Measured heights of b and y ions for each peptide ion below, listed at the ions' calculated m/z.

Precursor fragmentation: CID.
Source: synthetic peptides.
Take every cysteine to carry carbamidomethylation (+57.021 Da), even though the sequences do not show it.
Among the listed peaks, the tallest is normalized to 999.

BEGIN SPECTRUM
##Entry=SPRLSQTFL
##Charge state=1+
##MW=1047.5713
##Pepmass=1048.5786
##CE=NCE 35
341.193 [90] [b3], 454.277 [70] [b4], 508.277 [20] [y4], 541.309 [100] [b5], 595.309 [10] [y5], 669.368 [60] [b6], 708.393 [50] [y6], 770.416 [110] [b7],
864.494 [999] [y7], 917.484 [430] [b8], 961.547 [140] [y8]
END SPECTRUM

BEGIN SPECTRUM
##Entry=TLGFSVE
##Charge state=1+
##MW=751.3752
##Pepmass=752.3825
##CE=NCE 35
215.139 [14] [b2], 272.160 [97] [b3], 334.161 [42] [y3], 419.229 [166] [b4], 481.229 [97] [y4], 506.261 [236] [b5], 538.251 [527] [y5], 605.329 [999] [b6]
END SPECTRUM

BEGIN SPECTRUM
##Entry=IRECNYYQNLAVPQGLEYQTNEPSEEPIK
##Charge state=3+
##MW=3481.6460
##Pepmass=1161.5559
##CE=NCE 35
486.292 [10] [y4], 621.272 [20] [b9^2+], 677.814 [30] [b10^2+], 713.333 [50] [b11^2+], 762.867 [70] [b12^2+], 799.420 [100] [y7], 836.372 [20] [b6], 928.462 [30] [y8],
960.475 [20] [b16^2+], 979.971 [999] [y17^2+], 999.435 [20] [b7], 1024.997 [30] [b17^2+], 1029.505 [150] [y18^2+], 1042.505 [30] [y9], 1065.023 [40] [y19^2+], 1106.528 [30] [b18^2+],
1121.566 [20] [y20^2+], 1127.494 [20] [b8], 1143.553 [50] [y10], 1241.537 [10] [b9], 1242.616 [20] [y22^2+], 1271.611 [20] [y11], 1278.103 [10] [b21^2+], 1342.624 [50] [b22^2+],
1354.621 [30] [b10], 1425.658 [80] [b11], 1434.675 [40] [y12], 1524.726 [380] [b12], 1563.717 [50] [y13], 1733.823 [10] [y15], 1958.934 [120] [y17]
END SPECTRUM

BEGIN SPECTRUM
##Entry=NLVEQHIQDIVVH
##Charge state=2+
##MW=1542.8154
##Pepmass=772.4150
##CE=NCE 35
228.134 [50] [b2], 255.145 [170] [y2], 327.203 [260] [b3], 354.214 [160] [y3], 355.695 [50] [y6^2+], 361.185 [20] [b6^2+], 412.237 [200] [y7^2+], 417.727 [30] [b7^2+],
456.245 [110] [b4], 467.298 [390] [y4], 480.767 [50] [y8^2+], 481.756 [30] [b8^2+], 539.270 [160] [b9^2+], 544.796 [40] [y9^2+], 582.325 [220] [y5], 584.304 [140] [b5],
595.812 [190] [b10^2+], 609.317 [270] [y10^2+], 645.346 [230] [b11^2+], 658.852 [999] [y11^2+], 694.880 [250] [b12^2+], 710.383 [280] [y6], 715.394 [529] [y12^2+], 721.363 [360] [b6],
823.467 [340] [y7], 834.447 [340] [b7], 960.526 [470] [y8], 962.505 [280] [b8], 1077.532 [609] [b9], 1088.585 [190] [y9], 1190.616 [350] [b10], 1217.627 [480] [y10],
1289.685 [529] [b11], 1316.696 [130] [y11], 1388.753 [859] [b12], 1429.780 [90] [y12]
END SPECTRUM

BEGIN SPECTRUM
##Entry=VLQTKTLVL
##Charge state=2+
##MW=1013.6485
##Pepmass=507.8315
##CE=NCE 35
213.160 [320] [b2], 231.170 [190] [y2], 336.208 [20] [b6^2+], 341.218 [200] [b3], 344.254 [20] [y3], 392.750 [420] [b7^2+], 401.755 [599] [y7^2+], 442.266 [999] [b4],
445.302 [70] [y4], 458.297 [150] [y8^2+], 570.361 [100] [b5], 573.397 [130] [y5], 671.409 [80] [b6], 674.445 [460] [y6], 784.493 [440] [b7], 802.503 [789] [y7],
883.561 [719] [b8], 915.587 [20] [y8]
END SPECTRUM

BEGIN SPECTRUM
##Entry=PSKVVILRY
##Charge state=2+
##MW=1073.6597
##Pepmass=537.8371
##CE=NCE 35
182.081 [40] [y1], 185.092 [50] [b2], 313.187 [220] [b3], 338.182 [90] [y2], 381.747 [10] [y6^2+], 412.255 [430] [b4], 445.795 [360] [y7^2+], 447.300 [500] [b8^2+],
451.266 [150] [y3], 489.311 [180] [y8^2+], 511.324 [160] [b5], 564.350 [350] [y4], 624.408 [80] [b6], 663.419 [999] [y5], 737.492 [60] [b7], 762.487 [649] [y6],
890.582 [90] [y7], 893.593 [50] [b8], 977.614 [50] [y8]
END SPECTRUM